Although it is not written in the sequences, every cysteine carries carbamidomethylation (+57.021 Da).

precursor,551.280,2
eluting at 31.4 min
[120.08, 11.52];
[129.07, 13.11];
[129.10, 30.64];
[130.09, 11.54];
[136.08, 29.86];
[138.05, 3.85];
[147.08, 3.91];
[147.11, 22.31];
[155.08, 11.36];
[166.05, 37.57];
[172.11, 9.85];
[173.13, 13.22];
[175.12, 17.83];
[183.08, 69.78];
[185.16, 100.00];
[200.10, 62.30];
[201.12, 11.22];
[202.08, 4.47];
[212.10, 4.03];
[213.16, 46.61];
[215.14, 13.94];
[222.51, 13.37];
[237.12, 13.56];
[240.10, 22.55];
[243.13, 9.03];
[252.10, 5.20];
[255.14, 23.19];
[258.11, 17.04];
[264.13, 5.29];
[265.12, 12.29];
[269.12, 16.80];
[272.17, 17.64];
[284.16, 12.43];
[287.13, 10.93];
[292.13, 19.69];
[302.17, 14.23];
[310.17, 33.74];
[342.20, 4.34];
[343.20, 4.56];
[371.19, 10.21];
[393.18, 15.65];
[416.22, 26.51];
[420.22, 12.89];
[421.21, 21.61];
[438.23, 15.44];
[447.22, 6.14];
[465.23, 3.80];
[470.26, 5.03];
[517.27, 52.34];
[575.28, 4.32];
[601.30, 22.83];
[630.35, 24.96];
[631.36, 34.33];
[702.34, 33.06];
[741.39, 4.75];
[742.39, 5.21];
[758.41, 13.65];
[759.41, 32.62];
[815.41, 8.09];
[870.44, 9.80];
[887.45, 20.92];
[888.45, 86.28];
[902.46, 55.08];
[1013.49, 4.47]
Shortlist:
1. AQSLTYQYK 0.99
Mods: none
Share of listed intensity explained: 39%
Cleavages seen: 7 of 8
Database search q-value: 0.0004
Source protein: Elongator complex protein 6 (Elp6, Q8BK75)
Position in protein: 240-248
Organism: Mus musculus
Neutral mass: 1100.545 Da
Order not shown by the fragments: A1-Q2
Annotated peaks:
mz,ion
147.11,y1
310.17,y2
438.23,y3
601.30,y4
702.34,y5
902.46,y7
200.10,b2
287.13,b3
129.10,y1-H2O
130.09,y1-NH3
420.22,y3-H2O
421.21,y3-NH3
1013.49,y8-NH3
183.08,b2-NH3
269.12,b3-H2O
172.11,a2
284.16,internal-SLT-H2O
302.17,internal-SLT
393.18,internal-TYQ
465.23,internal-SLTY
136.08,imm Y
Apparently also in the isolation window: VIEQITGSPR (2+), giving y1 175.12, b2 213.16, y2 272.17, b3 342.20, y4 416.22, b4 470.26, y5 517.27, y6 630.35, y7 758.41, y8 887.45

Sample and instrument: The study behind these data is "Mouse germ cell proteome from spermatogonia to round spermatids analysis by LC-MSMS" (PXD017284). Derived from Mus musculus. Sample details: material: male germ cells; fraction: fraction 3. The proteins underwent trypsin digestion. Recorded with HCD fragmentation (instrument: Q Exactive HF).